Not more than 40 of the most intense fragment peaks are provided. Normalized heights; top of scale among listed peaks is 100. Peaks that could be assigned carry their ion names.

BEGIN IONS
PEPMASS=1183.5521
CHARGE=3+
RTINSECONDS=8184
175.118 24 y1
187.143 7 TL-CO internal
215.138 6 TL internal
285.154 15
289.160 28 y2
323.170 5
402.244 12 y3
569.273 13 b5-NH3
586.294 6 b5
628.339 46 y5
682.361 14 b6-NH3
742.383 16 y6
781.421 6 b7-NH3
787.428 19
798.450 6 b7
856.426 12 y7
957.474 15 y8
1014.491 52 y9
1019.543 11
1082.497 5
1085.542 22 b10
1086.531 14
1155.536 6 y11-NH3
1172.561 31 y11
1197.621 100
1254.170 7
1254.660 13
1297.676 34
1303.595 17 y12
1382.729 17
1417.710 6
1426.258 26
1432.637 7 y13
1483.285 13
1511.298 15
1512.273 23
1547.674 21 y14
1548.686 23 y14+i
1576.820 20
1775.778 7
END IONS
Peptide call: WTLNALVSAEEMGITSANIDEMSAGTNNPEINR
Est. probability: 0.90
Mods: none; Elemental formula: C148H238N42O55S2; Calculated mass: 3547.6559 Da; Precursor error: -6.0 ppm; Intensity explained: 53%; Source protein: Glutamate/glutamine/aspartate/asparagine ABC transporter, periplasmic substrate-binding protein (SPO0519, Q5LW24); Protein positions: 283-315; Neutral mass: 3547.634 Da; Residues the ladder does not order: W1-A5, L6-V7, S8-E10, E11-I19, S23-A24, P29-E30

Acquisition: Species in the dataset: Alteromonas macleodii and Ruegeria pomeroyi DSS-3. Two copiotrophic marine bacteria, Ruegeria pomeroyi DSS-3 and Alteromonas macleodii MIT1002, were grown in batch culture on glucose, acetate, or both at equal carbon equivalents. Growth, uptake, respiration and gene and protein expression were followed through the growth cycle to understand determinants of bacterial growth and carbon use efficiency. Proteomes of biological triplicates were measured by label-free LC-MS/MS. Conditions of this sample: strain: DSS-3; material: cells; medium: acetate. The protease here was trypsin. What were the spectra measured on? Orbitrap Fusion.